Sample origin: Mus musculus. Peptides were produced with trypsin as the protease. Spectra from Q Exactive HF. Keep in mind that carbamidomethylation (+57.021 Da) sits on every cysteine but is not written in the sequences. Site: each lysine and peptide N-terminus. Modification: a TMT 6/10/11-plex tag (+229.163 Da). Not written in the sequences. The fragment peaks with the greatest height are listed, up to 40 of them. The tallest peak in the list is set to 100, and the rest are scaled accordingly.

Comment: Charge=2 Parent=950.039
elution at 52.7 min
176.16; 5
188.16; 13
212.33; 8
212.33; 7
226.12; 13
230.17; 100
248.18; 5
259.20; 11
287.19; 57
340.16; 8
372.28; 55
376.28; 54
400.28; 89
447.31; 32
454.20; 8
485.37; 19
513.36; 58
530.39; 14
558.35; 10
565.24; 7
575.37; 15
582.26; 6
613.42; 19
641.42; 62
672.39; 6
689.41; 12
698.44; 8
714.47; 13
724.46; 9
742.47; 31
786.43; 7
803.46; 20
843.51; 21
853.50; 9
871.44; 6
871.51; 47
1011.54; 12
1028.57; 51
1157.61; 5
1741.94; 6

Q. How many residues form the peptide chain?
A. Length: 13 residues.

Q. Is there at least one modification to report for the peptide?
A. No, none.

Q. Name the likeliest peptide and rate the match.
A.
#1 GLLQTEPQNNQAK, probability 0.99

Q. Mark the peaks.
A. 376.28 y1, 447.31 y2, 575.37 y3, 689.41 y4, 803.46 y5, 1028.57 y7, 1157.61 y8, 287.19 b1, 400.28 b2, 513.36 b3, 641.42 b4, 742.47 b5, 871.51 b6, 558.35 y3-NH3, 672.39 y4-NH3, 786.43 y5-NH3, 1011.54 y7-NH3, 724.46 b5-H2O, 853.50 b6-H2O, 259.20 a1, 372.28 a2, 485.37 a3, 613.42 a4, 714.47 a5, 843.51 a6, 226.12 int(PQ), 340.16 int(PQN), 454.20 int(PQNN), 582.26 int(PQNNQ), 230.17 cleaved tag

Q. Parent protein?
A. Mitochondrial fission 1 protein (Fis1, Q9CQ92), residues 96 to 108.

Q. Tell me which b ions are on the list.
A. b1, b2, b3, b4, b5 and b6.

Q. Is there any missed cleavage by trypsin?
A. Missed sites: 0.

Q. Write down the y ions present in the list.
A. y1, y2, y3, y4, y5, y7 and y8.